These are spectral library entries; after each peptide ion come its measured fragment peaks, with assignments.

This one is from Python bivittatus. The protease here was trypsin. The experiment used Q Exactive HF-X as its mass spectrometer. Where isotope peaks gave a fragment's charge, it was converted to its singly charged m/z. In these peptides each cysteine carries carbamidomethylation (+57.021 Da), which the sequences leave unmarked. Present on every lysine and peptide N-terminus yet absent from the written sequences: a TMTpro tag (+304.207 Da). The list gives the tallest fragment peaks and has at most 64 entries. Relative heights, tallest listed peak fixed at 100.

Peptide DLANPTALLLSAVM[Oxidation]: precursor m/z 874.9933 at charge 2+
```text
110.07 = 2
120.08 = 2
136.08 = 2
166.05 = 21 "y1"
171.11 = 2 "internal AV"
175.12 = 1
181.10 = 6 "internal PT-H2O"
199.11 = 1 "internal PT"
199.18 = 1 "internal LL-CO"
201.12 = 3 "y2-CH4SO"
209.96 = 4
227.18 = 2 "internal LL"
233.18 = 1
252.13 = 3 "internal PTA-H2O"
254.15 = 2
258.14 = 2 "internal SAV"
265.12 = 14 "y2"
270.14 = 1 "internal PTA"
272.16 = 1 "y3-CH4SO"
295.14 = 1
296.20 = 2
305.21 = 1 "cleaved tag"
323.22 = 1
336.16 = 2 "y3"
343.23 = 1
359.71 = 1
371.23 = 1 "internal LSAV"
383.23 = 2 "internal PTAL"
420.24 = 3 "b1"
423.19 = 1 "y4"
435.75 = 2
436.74 = 2
444.76 = 2
451.32 = 4
472.26 = 2
476.76 = 2
484.77 = 2
533.33 = 3 "b2"
541.81 = 1
567.31 = 1
604.36 = 7 "b3"
607.36 = 2
690.41 = 1 "a4"
718.41 = 38 "b4"
881.47 = 4
898.49 = 35 "b6-H2O"
916.50 = 14 "b6"
969.53 = 100 "b7-H2O"
987.54 = 39 "b7"
1072.63 = 1 "a8"
1100.63 = 35 "b8"
1213.71 = 7 "b9"
1326.79 = 1 "b10"
```
Conf.: firm

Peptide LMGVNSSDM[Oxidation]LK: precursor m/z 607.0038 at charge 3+
```text
157.06 = 5
169.13 = 3
174.09 = 3 "internal NS-CO"
175.12 = 3
182.04 = 8
184.07 = 5 "internal NS-H2O"
199.07 = 3
202.08 = 8 "internal NS"
230.17 = 15
233.13 = 5
233.18 = 4
246.04 = 3
254.08 = 4
263.07 = 11 "internal DM[Oxidation]"
272.09 = 5 "internal SSD-H2O"
290.10 = 4 "internal SSD"
305.21 = 16 "cleaved tag"
350.10 = 6 "internal SDM[Oxidation]"
369.10 = 3
386.13 = 4
388.29 = 8
390.30 = 8 "a1"
404.14 = 3 "internal NSSD"
404.28 = 5
418.30 = 33 "b1"
451.32 = 100 "y1"
508.34 = 5
549.34 = 26 "b2"
564.40 = 45 "y2"
567.35 = 3
574.39 = 5
579.38 = 3
604.36 = 4
647.44 = 17 "y3-CH4SO"
677.43 = 16 "a4"
705.43 = 58 "b4"
711.44 = 9 "y3"
713.37 = 3
717.45 = 3
744.46 = 4
754.41 = 3
762.47 = 12 "y4-CH4SO"
791.48 = 3 "a5"
815.43 = 3
819.47 = 26 "b5"
826.47 = 5 "y4"
831.49 = 3
849.50 = 6 "y5-CH4SO"
878.51 = 3 "a6"
888.49 = 9 "b6-H2O"
906.50 = 11 "b6"
913.54 = 4
936.53 = 4 "y6-CH4SO"
1052.68 = 14
1055.69 = 13
1091.54 = 3 "b8-NH3"
1108.56 = 9 "b8"
1194.78 = 4
1212.81 = 56
1387.80 = 3
1755.00 = 3
2039.07 = 10
2045.09 = 12
2200.21 = 22
```
Conf.: firm

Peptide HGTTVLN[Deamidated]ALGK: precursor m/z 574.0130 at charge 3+
```text
110.07 = 100 "immonium H"
120.08 = 14
138.07 = 5
167.09 = 5
195.09 = 25
209.77 = 6
230.17 = 18
232.18 = 5
233.18 = 12
260.11 = 6
305.21 = 18 "cleaved tag"
323.22 = 59
347.20 = 5
388.29 = 5
451.32 = 26 "y1"
452.28 = 11
508.34 = 80 "y2"
564.33 = 6
595.37 = 10
600.34 = 10 "b3"
611.33 = 5
621.43 = 44 "y3"
635.40 = 10
657.36 = 6
663.40 = 12
673.39 = 11 "a4"
683.38 = 20 "b4-H2O"
692.46 = 68 "y4"
701.39 = 24 "b4"
728.44 = 13
754.45 = 10
756.43 = 13
758.43 = 5
772.46 = 87 "a5"
776.48 = 7
779.95 = 17
782.45 = 24 "b5-H2O"
800.46 = 52 "b5"
807.49 = 53 "y5"
868.43 = 6
872.45 = 6
885.55 = 29 "a6"
891.51 = 14
913.54 = 44 "b6"
920.57 = 23 "y6"
931.55 = 8
985.49 = 10
985.58 = 10
986.49 = 39
986.58 = 29
989.59 = 11
990.50 = 12
990.59 = 12
991.50 = 37
991.60 = 26
999.55 = 12
1028.57 = 71 "b7"
1071.61 = 9 "a8"
1099.61 = 29 "b8"
1101.56 = 7
1146.62 = 98
1146.72 = 66
1212.69 = 9 "b9"
1582.97 = 11
```
Conf.: firm

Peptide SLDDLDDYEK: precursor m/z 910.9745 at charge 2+
```text
136.08 = 5 "immonium Y"
138.05 = 20
155.08 = 3
168.07 = 6
173.15 = 2
175.12 = 6
186.08 = 4
204.09 = 7
230.17 = 16
232.18 = 2
233.13 = 4
233.18 = 7
288.20 = 4
290.12 = 2
305.21 = 12 "cleaved tag"
323.23 = 7
382.17 = 2
388.29 = 4
392.25 = 10 "b1"
418.30 = 3
434.26 = 3
451.32 = 24 "y1"
471.15 = 2
505.33 = 4 "b2"
517.29 = 2
532.32 = 4
535.30 = 7
580.36 = 7 "y2"
620.36 = 14 "b3"
674.40 = 3
735.38 = 21 "b4"
743.43 = 21 "y3"
767.43 = 2
795.42 = 5
848.47 = 5 "b5"
858.45 = 14 "y4"
860.46 = 5
963.50 = 15 "b6"
965.53 = 2
973.48 = 6 "y5"
1007.53 = 5
1078.52 = 22 "b7"
1086.57 = 11 "y6"
1136.57 = 2
1201.59 = 8 "y7"
1223.61 = 6
1241.59 = 5 "b8"
1316.62 = 4 "y8"
1360.62 = 3
1370.63 = 10 "b9"
1387.64 = 2
1429.71 = 3 "y9"
1516.73 = 3
1588.76 = 2
1591.78 = 4
1621.80 = 2
1629.76 = 2
1642.79 = 5
1646.80 = 11
1659.80 = 35
1664.82 = 51
1777.92 = 3
1802.93 = 7
1820.94 = 100 "precursor"
```
Conf.: firm

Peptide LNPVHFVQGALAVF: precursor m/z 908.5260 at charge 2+
```text
110.07 = 21 "immonium H"
120.08 = 19 "immonium F"
166.09 = 5 "y1"
183.15 = 3
185.13 = 3 "internal AL"
186.09 = 4 "internal QG"
226.12 = 6
230.17 = 5
244.09 = 2
257.12 = 3 "internal QGA"
262.12 = 4
265.15 = 3 "y2"
285.13 = 4 "internal HF"
305.21 = 7 "cleaved tag"
313.19 = 3 "internal GALA"
315.20 = 3
350.74 = 3
384.20 = 3 "internal VHF"
388.29 = 4
390.30 = 2 "a1"
392.25 = 3
417.75 = 4
418.30 = 9 "b1"
424.22 = 3
448.22 = 5
451.32 = 4
491.31 = 3
532.34 = 21 "b2"
574.35 = 3
592.36 = 9
629.39 = 5 "b3"
640.32 = 3
676.38 = 4
700.47 = 8 "a4"
705.45 = 12
709.42 = 2
728.46 = 48 "b4"
798.47 = 3
834.49 = 26
837.53 = 9 "a5"
838.46 = 5
862.48 = 5
865.52 = 100 "b5"
945.54 = 2
961.55 = 4
967.50 = 3
981.56 = 6
984.59 = 12 "a6"
1012.59 = 84 "b6"
1083.66 = 10 "a7"
1095.60 = 4
1111.66 = 54 "b7"
1128.68 = 7
1166.64 = 9
1203.62 = 3
1211.72 = 4 "a8"
1239.71 = 36 "b8"
1281.67 = 3
1296.74 = 79 "b9"
1339.78 = 20 "a10"
1367.77 = 93 "b10"
1452.86 = 5 "a11"
1480.86 = 23 "b11"
1551.89 = 11 "b12"
```
Conf.: firm

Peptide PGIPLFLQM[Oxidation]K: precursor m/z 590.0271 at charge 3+
```text
110.07 = 20
115.09 = 3
120.08 = 77 "immonium F"
136.08 = 5
158.09 = 3
175.12 = 24
181.10 = 4
183.15 = 8 "internal IP-CO"
195.08 = 5
211.14 = 12 "internal IP"
230.17 = 7
233.17 = 6
242.15 = 6 "internal LQ"
259.07 = 4
267.68 = 3
272.14 = 3
290.15 = 4
300.48 = 3
305.21 = 14 "cleaved tag"
323.20 = 5
323.23 = 10
323.63 = 5
330.22 = 3
332.64 = 6
341.64 = 3
354.71 = 8
358.21 = 9 "internal PLF"
388.29 = 6
391.76 = 3
392.25 = 6
402.73 = 3
406.17 = 3
446.24 = 11
451.32 = 41 "y1"
459.29 = 23 "b2"
507.33 = 3
534.36 = 19 "y2-CH4SO"
539.31 = 4
569.29 = 3
571.37 = 3
572.37 = 100 "b3"
582.35 = 5
596.34 = 3
598.36 = 23 "y2"
645.39 = 13
653.36 = 4
662.42 = 8 "y3-CH4SO"
665.36 = 4
669.43 = 21 "b4"
682.27 = 10
683.37 = 6
709.39 = 11 "y3-NH3"
726.41 = 9 "y3"
754.52 = 6 "a5"
766.44 = 3
775.50 = 7 "y4-CH4SO"
782.51 = 52 "b5"
796.45 = 4
829.34 = 3
839.50 = 5 "y4"
901.58 = 4 "a6"
929.58 = 18 "b6"
1042.66 = 3 "b7"
1300.75 = 6
```
Conf.: firm